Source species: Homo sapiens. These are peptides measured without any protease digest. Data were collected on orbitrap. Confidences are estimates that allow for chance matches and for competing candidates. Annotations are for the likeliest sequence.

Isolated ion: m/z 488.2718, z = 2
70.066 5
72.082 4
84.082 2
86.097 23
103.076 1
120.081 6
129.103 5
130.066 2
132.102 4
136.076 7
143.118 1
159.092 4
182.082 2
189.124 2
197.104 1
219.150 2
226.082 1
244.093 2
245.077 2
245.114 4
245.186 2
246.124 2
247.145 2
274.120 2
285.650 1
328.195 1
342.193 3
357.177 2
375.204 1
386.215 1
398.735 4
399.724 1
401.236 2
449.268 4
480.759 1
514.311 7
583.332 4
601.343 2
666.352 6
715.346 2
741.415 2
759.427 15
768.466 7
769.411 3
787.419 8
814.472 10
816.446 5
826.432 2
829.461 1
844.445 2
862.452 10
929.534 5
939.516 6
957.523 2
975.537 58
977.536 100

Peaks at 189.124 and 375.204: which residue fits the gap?
For a gap of 186.080, the match is tryptophan (W), with residue mass 186.079.

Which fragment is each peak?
[(132.102, "y1 +L"), (189.124, "y2 +G"), (375.204, "y3 +W"), (386.215, "b4"), (514.311, "b5 +K"), (601.343, "b6 +S"), (787.419, "b7 +W"), (844.445, "b8 +G"), (197.104, "b2-NH3"), (583.332, "b6-H2O"), (769.411, "b7-H2O"), (826.432, "b8-H2O"), (759.427, "a7"), (816.446, "a8"), (975.537, "p"), (84.082, "immonium K-NH3"), (86.097, "immonium L/I"), (159.092, "immonium W")]

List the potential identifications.
GRTAKSWGL
Match confidence: 0.95

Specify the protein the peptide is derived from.
Sodium/potassium-transporting ATPase subunit beta-3 (ATP1B3, P54709), residues 30 to 38.